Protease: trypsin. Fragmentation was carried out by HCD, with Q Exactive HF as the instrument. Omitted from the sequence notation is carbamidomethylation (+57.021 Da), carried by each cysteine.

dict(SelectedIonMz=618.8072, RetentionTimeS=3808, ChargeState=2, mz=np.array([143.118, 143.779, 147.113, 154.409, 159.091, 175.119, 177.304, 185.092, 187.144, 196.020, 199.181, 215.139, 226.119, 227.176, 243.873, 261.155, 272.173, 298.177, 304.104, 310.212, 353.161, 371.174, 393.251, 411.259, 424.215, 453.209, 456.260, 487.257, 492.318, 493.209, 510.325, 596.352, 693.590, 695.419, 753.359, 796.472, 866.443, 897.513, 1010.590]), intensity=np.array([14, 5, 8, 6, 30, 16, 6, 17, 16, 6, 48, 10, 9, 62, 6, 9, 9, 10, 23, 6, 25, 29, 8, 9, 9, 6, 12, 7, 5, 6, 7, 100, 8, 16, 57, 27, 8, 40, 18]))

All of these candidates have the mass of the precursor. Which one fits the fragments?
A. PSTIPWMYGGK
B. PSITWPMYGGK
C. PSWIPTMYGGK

C, sequence PSWIPTMYGGK. Totals of matched b and y ions: 5 for A, 5 for B and 7 for C.

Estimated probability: 99%
Peak identities: y1 +K 147.113; y3 +GG 261.155; y4 +Y 424.215; y7 +PTM 753.359; y8 +I 866.443; b2 +PS 185.092; b3 +W 371.174; b3-H2O 353.161; internal-PTMY 493.209; immonium W 159.091